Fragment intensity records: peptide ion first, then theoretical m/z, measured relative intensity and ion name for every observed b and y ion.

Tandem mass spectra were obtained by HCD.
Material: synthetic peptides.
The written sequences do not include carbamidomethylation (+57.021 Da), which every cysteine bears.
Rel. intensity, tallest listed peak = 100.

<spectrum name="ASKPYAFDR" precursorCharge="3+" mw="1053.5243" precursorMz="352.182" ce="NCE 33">
<mz>159.076 175.119 219.111 287.171 290.146 384.224 384.687 437.214 508.251 547.287 671.315 768.367</mz>
<i>6 100 4 2 30 3 17 56 61 2 45 100</i>
<annotation>"b2" "y1" "y3++" "b3" "y2" "b4" "y6++" "y3" "y4" "b5" "y5" "y6"</annotation>
</spectrum>

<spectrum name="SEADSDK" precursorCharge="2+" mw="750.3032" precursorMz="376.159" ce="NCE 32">
<mz>147.113 217.082 262.140 349.172 464.199 535.236 664.278</mz>
<i>77 46 38 81 29 100 13</i>
<annotation>"y1" "b2" "y2" "y3" "y4" "y5" "y6"</annotation>
</spectrum>

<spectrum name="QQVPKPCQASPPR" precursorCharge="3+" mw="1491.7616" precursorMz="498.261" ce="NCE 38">
<mz>175.119 185.116 257.124 272.172 356.193 369.224 408.195 456.257 456.721 520.769 527.294 569.295 611.306 618.830 655.352 815.383 912.436 1040.531 1137.583</mz>
<i>21 2 7 10 2 32 6 34 43 19 40 19 5 6 29 26 100 4 4</i>
<annotation>"y1" "y3++" "b2" "y2" "b3" "y3" "y7++" "y4" "y8++" "y9++" "y5" "y10++" "b11++" "y11++" "y6" "y7" "y8" "y9" "y10"</annotation>
</spectrum>